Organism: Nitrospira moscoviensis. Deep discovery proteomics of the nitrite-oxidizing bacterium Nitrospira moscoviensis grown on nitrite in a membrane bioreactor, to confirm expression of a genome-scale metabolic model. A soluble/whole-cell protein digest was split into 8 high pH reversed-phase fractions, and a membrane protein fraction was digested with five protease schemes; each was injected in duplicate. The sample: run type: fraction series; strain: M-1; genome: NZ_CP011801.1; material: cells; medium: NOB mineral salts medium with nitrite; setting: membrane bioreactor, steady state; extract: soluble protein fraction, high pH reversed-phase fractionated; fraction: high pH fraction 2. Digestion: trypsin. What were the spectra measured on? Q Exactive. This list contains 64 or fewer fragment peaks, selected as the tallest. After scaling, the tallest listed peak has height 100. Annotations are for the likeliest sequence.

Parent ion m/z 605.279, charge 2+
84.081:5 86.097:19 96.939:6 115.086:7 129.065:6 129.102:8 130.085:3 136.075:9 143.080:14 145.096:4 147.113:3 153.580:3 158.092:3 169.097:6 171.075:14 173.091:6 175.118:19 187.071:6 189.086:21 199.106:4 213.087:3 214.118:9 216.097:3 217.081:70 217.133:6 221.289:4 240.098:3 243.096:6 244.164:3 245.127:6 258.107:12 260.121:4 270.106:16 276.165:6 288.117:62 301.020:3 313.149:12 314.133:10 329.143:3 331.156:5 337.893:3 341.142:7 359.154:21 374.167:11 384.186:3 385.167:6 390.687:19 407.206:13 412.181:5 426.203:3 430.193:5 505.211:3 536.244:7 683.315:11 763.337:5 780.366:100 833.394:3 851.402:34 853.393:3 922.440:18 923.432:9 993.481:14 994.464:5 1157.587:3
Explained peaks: 175.12 -> y1, 276.17 -> y2, 407.21 -> y3, 536.24 -> y4, 683.32 -> y5, 780.37 -> y6, 390.69 -> y6++, 851.40 -> y7, 426.20 -> y7++, 922.44 -> y8, 993.48 -> y9, 217.08 -> b2, 288.12 -> b3, 359.15 -> b4, 430.19 -> b5, 158.09 -> y1-NH3, 763.34 -> y6-NH3, 833.39 -> y7-H2O, 270.11 -> b3-H2O, 341.14 -> b4-H2O, 412.18 -> b5-H2O, 189.09 -> a2, 260.12 -> a3, 331.16 -> a4, 115.09 -> internal AA-CO, 143.08 -> internal AA, 169.10 -> internal AP, 187.07 -> internal DA, 214.12 -> internal AAA, 217.13 -> internal PF-CO, 245.13 -> internal PF, 258.11 -> internal DAA, 329.14 -> internal DAAA, 374.17 -> internal PFE, 505.21 -> internal PFEM
Proposed sequence: TDAAAPFEMTR
Est. probability: 99%
Monoisotopic mass: 1208.5496 Da
Explained intensity: 77%
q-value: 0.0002
Species: Nitrospira moscoviensis
Measured neutral mass: 1208.543 Da